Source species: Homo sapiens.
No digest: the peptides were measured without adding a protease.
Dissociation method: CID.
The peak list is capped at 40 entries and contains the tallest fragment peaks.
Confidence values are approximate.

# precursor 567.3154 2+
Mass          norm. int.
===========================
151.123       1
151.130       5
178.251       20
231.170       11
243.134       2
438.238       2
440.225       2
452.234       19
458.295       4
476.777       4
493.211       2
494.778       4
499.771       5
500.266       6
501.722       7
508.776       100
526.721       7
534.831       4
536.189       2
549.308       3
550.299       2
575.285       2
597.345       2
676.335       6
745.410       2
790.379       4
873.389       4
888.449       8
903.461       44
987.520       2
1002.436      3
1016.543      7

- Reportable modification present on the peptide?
  Yes, the peptide carries oxidation on M3.

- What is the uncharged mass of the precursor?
  Applying (m/z − 1.00728) × 2 yields 1132.616 Da.

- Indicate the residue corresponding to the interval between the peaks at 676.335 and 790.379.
  Difference 114.044, in line with asparagine (N) (residue mass 114.043).

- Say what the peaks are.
  231.170 (y2 +LV); 458.295 (y4 +NI); 745.410 (y7 +DAT); 575.285 (b5); 676.335 (b6 +T); 790.379 (b7 +N); 903.461 (b8 +I); 452.234 (b8++); 1016.543 (b9 +L); 508.776 (b9++); 987.520 (y9-H2O); 499.771 (b9-H2O++); 500.266 (b9-NH3++)

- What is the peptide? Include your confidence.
  KIM[+15.9949]DATNILV
Chance of being right: 99%

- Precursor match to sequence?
  The m/z should be 567.3154 in theory, so the error is 0.0 ppm.

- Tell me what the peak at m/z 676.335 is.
  At m/z 676.335: b6, corresponding to the first 6 residues (KIMDAT), charge 1+.

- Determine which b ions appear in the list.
  b5, b6, b7, b8 and b9.

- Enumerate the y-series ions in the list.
  y2, y4 and y7.